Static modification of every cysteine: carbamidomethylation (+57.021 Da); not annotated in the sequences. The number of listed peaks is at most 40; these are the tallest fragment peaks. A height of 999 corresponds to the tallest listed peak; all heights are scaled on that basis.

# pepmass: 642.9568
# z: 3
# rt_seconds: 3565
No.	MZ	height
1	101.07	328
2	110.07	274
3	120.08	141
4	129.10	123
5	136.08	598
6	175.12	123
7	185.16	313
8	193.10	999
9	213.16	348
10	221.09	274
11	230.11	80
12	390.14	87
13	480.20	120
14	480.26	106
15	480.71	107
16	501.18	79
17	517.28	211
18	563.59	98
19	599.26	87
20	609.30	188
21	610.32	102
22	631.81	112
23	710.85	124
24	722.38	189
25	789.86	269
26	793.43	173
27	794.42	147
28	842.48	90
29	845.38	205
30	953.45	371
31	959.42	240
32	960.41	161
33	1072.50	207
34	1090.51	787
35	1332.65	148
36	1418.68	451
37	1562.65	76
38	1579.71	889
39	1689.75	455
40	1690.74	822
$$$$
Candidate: GYQCSAAVHCAIETGFR [very high]
Calculated monoisotopic mass: 1925.8513 Da; Explained intensity: 67%
Explained peaks: Q immonium 101.07, H immonium 110.07, F immonium 120.08, Y immonium 136.08, y1 175.12, a2 193.10, b2 221.09, int SAA 230.11, int CSAA 390.14, y4 480.26, y5 609.30, y6 722.38, y14++ 789.86, y7 793.43, y15-NH3++ 845.38, y8 953.45, y9-H2O 1072.50, y9 1090.51, y13 1418.68, y15-NH3 1689.75, y15-NH3 isotope 1690.74

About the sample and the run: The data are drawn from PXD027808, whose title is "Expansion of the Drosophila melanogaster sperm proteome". The biological source of the sample is Drosophila melanogaster. Experimental condition: strain: w1118; material: sperm from seminal vesicles; time: 7 days old; medium: cornmeal medium. Protein cleavage by trypsin. Instrument = Q Exactive.